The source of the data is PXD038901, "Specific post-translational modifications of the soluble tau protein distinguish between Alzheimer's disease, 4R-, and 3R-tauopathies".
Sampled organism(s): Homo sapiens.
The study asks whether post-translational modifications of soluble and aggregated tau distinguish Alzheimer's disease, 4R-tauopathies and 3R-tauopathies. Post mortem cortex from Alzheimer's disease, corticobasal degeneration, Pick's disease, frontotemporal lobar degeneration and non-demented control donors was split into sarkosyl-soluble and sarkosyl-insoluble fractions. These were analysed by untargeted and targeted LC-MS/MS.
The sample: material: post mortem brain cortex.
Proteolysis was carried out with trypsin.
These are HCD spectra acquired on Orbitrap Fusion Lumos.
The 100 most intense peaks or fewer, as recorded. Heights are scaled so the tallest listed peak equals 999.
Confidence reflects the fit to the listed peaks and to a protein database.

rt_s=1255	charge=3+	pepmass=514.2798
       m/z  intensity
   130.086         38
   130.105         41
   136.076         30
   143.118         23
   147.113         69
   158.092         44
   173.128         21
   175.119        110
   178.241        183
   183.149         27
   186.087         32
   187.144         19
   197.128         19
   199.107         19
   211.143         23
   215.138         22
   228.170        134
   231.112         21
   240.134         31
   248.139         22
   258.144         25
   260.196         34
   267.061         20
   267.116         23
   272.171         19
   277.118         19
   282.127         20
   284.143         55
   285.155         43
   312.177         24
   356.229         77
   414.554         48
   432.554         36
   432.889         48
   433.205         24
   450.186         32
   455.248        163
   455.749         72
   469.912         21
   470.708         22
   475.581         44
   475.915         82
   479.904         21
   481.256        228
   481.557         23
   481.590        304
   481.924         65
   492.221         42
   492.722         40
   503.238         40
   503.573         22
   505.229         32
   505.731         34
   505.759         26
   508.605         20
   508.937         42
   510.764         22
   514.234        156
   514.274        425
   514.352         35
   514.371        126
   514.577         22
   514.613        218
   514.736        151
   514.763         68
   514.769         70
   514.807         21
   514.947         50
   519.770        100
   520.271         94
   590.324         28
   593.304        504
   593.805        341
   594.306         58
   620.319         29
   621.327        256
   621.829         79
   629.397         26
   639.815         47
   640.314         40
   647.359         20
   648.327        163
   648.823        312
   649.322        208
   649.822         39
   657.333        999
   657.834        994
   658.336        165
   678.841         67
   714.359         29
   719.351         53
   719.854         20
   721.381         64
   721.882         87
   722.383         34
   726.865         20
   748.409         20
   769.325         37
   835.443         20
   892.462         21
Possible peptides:
* VKQFEGSTSFVRR, firm, 99%
Formula: C68H109N21O20
Error: +1.2 ppm
Observed mass: 1539.818 Da
Identified fragments: y1-NH3 (158.092); y1 (175.119); b2-NH3 (211.143); b2 (228.170); internal FE (277.118); b3 (356.229); y8++ (455.248); y8++ iso1 (455.749); y12+++ (481.256); y12+++ iso1 (481.590); y12+++ iso2 (481.924); p-NH3+++ (508.605); y9-H2O++ (510.764); y9++ (519.770); y9++ iso1 (520.271); y10++ (593.304); y10++ iso1 (593.805); y10++ iso2 (594.306); y5-NH3 (647.359); y11-H2O++ (648.327); y11-NH3++ (648.823); y11-NH3++ iso1 (649.322); y11-NH3++ iso2 (649.822); y11++ (657.333); y11++ iso1 (657.834); y11++ iso2 (658.336); y12++ (721.381); y12++ iso1 (721.882); y12++ iso2 (722.383); y6-NH3 (748.409); y7-NH3 (835.443); y8-NH3 (892.462)